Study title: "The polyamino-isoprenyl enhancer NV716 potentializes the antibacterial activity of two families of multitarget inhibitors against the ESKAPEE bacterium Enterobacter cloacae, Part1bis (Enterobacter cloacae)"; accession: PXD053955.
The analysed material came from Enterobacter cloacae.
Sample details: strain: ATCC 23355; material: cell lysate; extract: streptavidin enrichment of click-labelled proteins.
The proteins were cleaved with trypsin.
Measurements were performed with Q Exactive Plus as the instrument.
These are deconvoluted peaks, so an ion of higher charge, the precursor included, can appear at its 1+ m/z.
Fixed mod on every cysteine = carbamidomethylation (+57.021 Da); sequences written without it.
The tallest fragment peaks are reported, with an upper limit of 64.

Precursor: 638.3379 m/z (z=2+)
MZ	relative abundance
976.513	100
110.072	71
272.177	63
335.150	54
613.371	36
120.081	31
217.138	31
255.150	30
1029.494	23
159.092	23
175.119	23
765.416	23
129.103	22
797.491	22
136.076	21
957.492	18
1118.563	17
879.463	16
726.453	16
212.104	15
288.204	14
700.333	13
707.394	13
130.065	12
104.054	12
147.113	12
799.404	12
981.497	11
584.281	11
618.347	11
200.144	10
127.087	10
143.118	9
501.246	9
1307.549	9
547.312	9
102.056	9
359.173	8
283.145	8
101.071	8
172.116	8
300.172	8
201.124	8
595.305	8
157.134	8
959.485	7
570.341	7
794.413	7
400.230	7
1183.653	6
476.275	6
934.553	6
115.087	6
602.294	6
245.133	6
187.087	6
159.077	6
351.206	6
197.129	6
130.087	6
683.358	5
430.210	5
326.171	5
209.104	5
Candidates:
* WLPNFAATVEK	confident
Modified residues: none; Error: -3.7 ppm; Matched intensity: 37%; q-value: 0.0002; Neutral mass: 1274.661 Da; Order taken from the database: W1-L2, T8-E10
Annotated peaks:
- 976.51: y(9)
- 272.18: a(2)
- 120.08: F immonium
- 159.09: W immonium
- 765.42: y(7)
- 129.10: y(1)-H2O
- 879.46: y(8)
- 147.11: y(1)
- 618.35: y(6)
- 501.25: int PNFAA
- 547.31: y(5)
- 102.06: E immonium
- 359.17: int PNF
- 300.17: b(2)
- 959.49: y(9)-NH3
- 476.28: y(4)
- 602.29: int PNFAAT
- 130.09: y(1)-NH3
- 430.21: int PNFA